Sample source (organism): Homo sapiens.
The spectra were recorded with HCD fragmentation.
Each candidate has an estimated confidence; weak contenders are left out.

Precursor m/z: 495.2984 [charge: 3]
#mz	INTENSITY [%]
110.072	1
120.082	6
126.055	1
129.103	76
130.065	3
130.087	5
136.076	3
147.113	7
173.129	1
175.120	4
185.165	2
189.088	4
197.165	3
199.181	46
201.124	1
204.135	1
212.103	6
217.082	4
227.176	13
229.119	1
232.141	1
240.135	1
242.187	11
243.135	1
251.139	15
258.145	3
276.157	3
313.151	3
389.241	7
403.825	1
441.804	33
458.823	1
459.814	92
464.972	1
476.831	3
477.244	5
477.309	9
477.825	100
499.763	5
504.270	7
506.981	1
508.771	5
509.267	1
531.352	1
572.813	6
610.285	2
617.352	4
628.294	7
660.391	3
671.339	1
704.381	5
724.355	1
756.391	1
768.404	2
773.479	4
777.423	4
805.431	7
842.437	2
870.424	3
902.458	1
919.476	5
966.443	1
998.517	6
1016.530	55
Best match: IILKPNTSLDLEK
ID confidence: 99%
Chemical formula: C67H118N16O21
Theoretical neutral mass: 1482.8657 Da
Protein: Long-chain fatty acid transport protein 6 (SLC27A6, Q9Y2P4)
Location: 528-540
Protein's organism: Homo sapiens
Peak labels:
mz,ion
147.113,y1 +K
276.157,y2 +E
389.241,y3 +L
504.270,y4 +D
617.352,y5 +L
704.381,y6 +S
805.431,y7 +T
919.476,y8 +N
1016.530,y9 +P
508.771,y9(2+)
572.813,y10(2+) +K
227.176,b2 +II
129.103,y1-H2O
130.087,y1-NH3
258.145,y2-H2O
902.458,y8-NH3
998.517,y9-H2O
499.763,y9-H2O(2+)
660.391,b12-H2O(2+)
199.181,a2
313.151,internal PNT
628.294,internal PNTSLD